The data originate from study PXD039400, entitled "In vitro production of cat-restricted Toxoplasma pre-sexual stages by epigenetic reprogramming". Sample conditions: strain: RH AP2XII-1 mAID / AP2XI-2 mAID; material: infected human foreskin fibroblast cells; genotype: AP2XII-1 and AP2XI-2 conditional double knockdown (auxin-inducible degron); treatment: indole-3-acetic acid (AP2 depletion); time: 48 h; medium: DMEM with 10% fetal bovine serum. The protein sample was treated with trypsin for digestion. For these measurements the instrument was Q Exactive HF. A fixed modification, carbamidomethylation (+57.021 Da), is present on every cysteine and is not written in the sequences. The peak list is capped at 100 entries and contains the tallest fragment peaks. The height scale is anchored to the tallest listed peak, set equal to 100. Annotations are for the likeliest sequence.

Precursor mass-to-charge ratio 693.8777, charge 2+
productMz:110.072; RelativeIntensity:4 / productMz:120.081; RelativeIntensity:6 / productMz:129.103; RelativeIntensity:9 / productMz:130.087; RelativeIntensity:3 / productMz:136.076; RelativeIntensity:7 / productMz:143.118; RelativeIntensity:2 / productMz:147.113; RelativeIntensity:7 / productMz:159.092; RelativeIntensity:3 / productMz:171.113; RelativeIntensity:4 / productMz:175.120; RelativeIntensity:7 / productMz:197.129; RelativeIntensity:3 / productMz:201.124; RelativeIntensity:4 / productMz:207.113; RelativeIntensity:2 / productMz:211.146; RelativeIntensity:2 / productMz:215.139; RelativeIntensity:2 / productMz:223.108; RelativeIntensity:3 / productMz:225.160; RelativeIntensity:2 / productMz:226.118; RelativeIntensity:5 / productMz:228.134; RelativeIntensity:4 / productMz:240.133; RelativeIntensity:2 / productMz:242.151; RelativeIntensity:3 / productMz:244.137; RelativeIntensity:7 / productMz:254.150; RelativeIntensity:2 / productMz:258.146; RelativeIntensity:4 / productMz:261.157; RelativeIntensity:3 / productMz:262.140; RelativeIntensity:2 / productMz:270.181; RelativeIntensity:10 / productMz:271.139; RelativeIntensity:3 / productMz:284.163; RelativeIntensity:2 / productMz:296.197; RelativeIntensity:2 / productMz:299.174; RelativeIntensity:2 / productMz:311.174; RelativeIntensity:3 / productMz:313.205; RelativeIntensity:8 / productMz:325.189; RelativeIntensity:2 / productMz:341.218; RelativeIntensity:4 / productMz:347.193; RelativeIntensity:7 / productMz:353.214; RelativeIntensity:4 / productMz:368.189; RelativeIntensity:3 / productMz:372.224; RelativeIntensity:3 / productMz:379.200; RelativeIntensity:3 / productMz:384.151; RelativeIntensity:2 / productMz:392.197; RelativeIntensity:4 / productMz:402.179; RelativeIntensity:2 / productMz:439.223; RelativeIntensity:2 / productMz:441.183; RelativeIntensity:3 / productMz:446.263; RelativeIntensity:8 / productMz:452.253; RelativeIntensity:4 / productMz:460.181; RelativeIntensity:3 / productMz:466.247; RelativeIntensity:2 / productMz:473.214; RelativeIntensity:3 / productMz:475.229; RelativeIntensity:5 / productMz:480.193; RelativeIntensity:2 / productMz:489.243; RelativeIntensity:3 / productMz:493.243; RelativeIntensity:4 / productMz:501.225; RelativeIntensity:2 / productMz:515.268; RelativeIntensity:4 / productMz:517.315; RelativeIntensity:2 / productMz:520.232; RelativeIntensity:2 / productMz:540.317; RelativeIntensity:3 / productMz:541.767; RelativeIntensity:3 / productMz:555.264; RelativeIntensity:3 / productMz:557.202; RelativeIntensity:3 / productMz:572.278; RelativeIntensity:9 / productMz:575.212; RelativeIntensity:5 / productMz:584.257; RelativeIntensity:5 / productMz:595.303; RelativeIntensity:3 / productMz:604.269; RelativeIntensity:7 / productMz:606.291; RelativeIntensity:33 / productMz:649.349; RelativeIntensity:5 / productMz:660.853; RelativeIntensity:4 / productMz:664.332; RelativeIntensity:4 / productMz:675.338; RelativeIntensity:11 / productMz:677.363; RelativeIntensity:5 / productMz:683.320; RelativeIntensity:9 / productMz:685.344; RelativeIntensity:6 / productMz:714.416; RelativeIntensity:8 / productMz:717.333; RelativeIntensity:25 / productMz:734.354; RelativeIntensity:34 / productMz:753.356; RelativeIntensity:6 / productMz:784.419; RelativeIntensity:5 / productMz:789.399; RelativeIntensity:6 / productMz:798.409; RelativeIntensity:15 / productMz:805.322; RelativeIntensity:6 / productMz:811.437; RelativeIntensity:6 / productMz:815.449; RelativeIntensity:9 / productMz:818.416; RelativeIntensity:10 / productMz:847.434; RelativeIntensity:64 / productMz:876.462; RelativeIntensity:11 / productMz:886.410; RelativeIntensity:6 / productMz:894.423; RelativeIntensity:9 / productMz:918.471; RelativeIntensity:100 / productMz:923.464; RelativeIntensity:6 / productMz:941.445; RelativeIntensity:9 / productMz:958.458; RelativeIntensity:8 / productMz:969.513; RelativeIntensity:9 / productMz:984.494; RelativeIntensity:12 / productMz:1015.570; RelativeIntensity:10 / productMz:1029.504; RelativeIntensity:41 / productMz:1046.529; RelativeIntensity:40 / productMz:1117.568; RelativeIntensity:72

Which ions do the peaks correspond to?
147.113	y1
347.193	y3
446.263	y4
606.291	y5
734.354	y6
847.434	y7
918.471	y8
1046.529	y9
1117.568	y10
171.113	b2
270.181	b3
341.218	b4
540.317	b6
129.103	y1-H2O
130.087	y1-NH3
258.146	y2-H2O
1029.504	y9-NH3
452.253	b5-NH3
143.118	a2
228.134	internal GVA
242.151	internal LQ
271.139	internal AQA
299.174	internal VAQ
402.179	internal LQC

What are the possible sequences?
{"LGVAQALQCVAEK": "firm, 99%"}

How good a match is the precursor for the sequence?
theoretical_mz=693.8741; error=+5.2 ppm.

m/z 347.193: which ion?
At m/z 347.193 the ion is y3, which denotes the last 3 residues (AEK), charge 1+.